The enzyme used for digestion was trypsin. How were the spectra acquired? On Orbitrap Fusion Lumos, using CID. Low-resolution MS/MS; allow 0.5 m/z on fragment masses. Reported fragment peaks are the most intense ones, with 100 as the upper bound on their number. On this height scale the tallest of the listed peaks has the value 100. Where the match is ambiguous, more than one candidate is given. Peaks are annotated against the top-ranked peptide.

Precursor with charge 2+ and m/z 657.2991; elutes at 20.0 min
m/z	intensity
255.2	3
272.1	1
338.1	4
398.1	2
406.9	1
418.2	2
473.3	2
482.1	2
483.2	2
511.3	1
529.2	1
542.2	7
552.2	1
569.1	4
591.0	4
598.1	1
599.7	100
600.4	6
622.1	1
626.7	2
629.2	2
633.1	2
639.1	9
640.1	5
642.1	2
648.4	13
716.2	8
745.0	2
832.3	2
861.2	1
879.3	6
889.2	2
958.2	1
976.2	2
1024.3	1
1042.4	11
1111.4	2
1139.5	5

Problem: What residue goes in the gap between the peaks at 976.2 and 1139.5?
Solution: It works out to 163.3, which fits tyrosine (Y) (residue mass 163.1).

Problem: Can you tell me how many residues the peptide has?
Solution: The peptide has 10 residues.

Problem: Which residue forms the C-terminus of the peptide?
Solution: Arginine, written R.

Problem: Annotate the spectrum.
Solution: 599.7: y9^2; 648.4: parent-18^2; 1042.4: y8; 716.2: y6; 879.3: y7; 1139.5: b9; 569.1: y5; 338.1: y2; 255.2: b2-17; 976.2: b8; 418.2: b3-17; 482.1: y4; 832.3: b6

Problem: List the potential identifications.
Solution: DRYYFSGSYR
Probability correct: 99%

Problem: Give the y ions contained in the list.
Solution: y2, y4, y5, y6, y7, y8 and y9.

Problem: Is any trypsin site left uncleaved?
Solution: 1 missed: after R2.

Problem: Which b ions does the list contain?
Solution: b6, b8 and b9.